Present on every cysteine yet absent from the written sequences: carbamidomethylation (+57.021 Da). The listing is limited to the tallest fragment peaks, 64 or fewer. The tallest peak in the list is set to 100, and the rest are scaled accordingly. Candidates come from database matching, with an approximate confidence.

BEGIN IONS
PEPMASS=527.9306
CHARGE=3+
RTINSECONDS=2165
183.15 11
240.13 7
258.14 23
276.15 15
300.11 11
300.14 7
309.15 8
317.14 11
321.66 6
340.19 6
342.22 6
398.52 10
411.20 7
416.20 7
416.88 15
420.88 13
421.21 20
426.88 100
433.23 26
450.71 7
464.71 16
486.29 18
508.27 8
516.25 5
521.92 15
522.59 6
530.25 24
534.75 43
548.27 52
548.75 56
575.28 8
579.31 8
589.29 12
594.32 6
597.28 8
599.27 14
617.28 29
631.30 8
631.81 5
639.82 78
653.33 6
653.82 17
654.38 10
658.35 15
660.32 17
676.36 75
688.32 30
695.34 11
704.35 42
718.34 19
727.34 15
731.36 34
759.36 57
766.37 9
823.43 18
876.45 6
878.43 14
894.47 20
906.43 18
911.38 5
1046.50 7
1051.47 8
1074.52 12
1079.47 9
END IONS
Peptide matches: unknown
Neutral mass: 1580.770 Da

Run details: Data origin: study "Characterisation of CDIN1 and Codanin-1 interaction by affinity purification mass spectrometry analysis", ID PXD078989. Species: Homo sapiens. FLAG-M2 magnetic bead immunoprecipitation; on-bead urea denaturation, TCEP reduction, chloroacetamide alkylation, LysC/trypsin digestion, C18 stage tip cleanup (SP3 for detergent-containing samples); LC-MS/MS on Q Exactive. Conditions of this sample: strain: HUDEP-2. The digest was prepared with trypsin. These are HCD spectra acquired on Q Exactive.